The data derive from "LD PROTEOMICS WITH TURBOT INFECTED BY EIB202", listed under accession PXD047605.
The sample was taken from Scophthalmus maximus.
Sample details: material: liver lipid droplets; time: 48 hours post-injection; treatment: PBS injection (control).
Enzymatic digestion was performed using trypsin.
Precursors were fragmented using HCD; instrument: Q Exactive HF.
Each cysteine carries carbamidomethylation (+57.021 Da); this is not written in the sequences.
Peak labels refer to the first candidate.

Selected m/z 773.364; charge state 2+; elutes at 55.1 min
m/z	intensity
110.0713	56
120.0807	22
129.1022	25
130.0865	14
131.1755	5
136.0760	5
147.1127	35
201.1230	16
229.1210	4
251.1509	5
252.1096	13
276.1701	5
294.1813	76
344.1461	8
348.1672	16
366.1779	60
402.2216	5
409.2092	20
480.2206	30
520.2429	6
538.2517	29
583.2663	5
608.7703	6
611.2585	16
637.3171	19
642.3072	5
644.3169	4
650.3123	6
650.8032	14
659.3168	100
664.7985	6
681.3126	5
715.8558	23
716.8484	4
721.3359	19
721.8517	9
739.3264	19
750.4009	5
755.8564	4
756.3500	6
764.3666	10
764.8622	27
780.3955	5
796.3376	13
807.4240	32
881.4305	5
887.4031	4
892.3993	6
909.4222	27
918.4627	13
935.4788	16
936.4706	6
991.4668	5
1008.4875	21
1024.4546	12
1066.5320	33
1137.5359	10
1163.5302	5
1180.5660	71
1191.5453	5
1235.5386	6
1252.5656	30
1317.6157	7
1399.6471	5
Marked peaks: 147.1127 is y1 +K, 294.1813 is y2 +F, 409.2092 is y3 +D, 538.2517 is y4 +E, 637.3171 is y5 +V, 750.4009 is y6 +L, 807.4240 is y7 +G, 935.4788 is y8 +Q, 1066.5320 is y9 +M, 1180.5660 is y10 +N, 1317.6157 is y11 +H, 659.3168 is y11++, 715.8558 is y12++ +L, 229.1210 is b2 +DL, 366.1779 is b3 +H, 480.2206 is b4 +N, 611.2585 is b5 +M, 739.3264 is b6 +Q, 796.3376 is b7 +G, 909.4222 is b8 +L, 1008.4875 is b9 +V, 1137.5359 is b10 +E, 1252.5656 is b11 +D, 1399.6471 is b12 +F, 129.1022 is y1-H2O, 130.0865 is y1-NH3, 276.1701 is y2-H2O, 520.2429 is y4-H2O, 918.4627 is y8-NH3, 1163.5302 is y10-NH3, 650.3123 is y11-H2O++, 650.8032 is y11-NH3++, 348.1672 is b3-H2O, 892.3993 is b8-NH3, 991.4668 is b9-NH3, 1235.5386 is b11-NH3, 201.1230 is a2, 583.2663 is a5, 881.4305 is a8, 764.3666 is precursor-H2O++, 764.8622 is precursor-NH3++, 251.1509 is LH internal, 252.1096 is HN internal, 344.1461 is VED internal, 110.0713 is imm. H, 120.0807 is imm. F
Peptide candidates:
1. DLHNMQGLVEDFK (90%)
Monoisotopic mass: 1544.7293 Da; Explained intensity: 90%; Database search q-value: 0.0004; Neutral mass: 1544.713 Da; Termini: one end was not made by the enzyme